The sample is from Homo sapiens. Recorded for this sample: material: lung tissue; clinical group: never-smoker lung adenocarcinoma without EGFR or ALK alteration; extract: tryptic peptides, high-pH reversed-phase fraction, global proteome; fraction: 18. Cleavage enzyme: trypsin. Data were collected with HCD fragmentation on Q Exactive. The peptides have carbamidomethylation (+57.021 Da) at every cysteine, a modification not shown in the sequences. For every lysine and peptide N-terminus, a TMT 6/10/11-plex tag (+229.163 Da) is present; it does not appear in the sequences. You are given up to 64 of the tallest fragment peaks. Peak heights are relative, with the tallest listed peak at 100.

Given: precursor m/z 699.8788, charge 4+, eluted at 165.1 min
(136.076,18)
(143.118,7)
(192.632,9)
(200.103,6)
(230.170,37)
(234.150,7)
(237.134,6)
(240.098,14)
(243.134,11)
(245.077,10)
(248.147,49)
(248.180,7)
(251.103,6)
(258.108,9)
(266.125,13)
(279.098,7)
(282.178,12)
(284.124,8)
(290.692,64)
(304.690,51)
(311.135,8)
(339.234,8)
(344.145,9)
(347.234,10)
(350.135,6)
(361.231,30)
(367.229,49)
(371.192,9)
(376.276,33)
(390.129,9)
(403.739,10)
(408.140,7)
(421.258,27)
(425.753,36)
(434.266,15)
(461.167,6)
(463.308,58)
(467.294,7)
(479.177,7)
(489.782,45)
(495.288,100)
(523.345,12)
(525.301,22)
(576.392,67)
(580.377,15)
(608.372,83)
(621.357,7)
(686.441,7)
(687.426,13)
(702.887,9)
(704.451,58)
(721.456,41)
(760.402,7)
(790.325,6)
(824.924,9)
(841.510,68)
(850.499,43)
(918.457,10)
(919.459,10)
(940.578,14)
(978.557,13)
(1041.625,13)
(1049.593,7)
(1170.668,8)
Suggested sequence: HQILEQAVEDYAETVHQLSK
Conf.: 99%
Mods: only the fixed ones | Formula: C118[13C]8H200N30[15N]2O39 | Monoisotopic mass: 2795.4860 Da | Precursor neutral mass: 2795.486 Da | Stretches of unproven order: none
Fragment assignments: y1 376.276, y2 463.308, y3 576.392, y4 704.451, y5 841.510, y5++ 421.258, y6 940.578, y7 1041.625, y8 1170.668, y9++ 621.357, y10++ 702.887, y11++ 760.402, y12++ 824.924, b1 367.229, b2 495.288, b2++ 248.147, b3 608.372, b3++ 304.690, b4 721.456, b4++ 361.231, b5 850.499, b5++ 425.753, b6 978.557, b6++ 489.782, b7 1049.593, b7++ 525.301, y4-H2O 686.441, y4-NH3 687.426, a1 339.234, a2 467.294, a3 580.377, internal QA 200.103, internal VH 237.134, internal EQ-H2O 240.098, internal LE 243.134, internal ED 245.077, internal DY-CO 251.103, internal EQ 258.108, internal HQ 266.125, internal DY 279.098, internal VED 344.145, internal DYA 350.135, internal LEQ 371.192, internal EDY-H2O 390.129, internal EDY 408.140, internal EDYA 479.177, imm(Y) 136.076, tag ion 230.170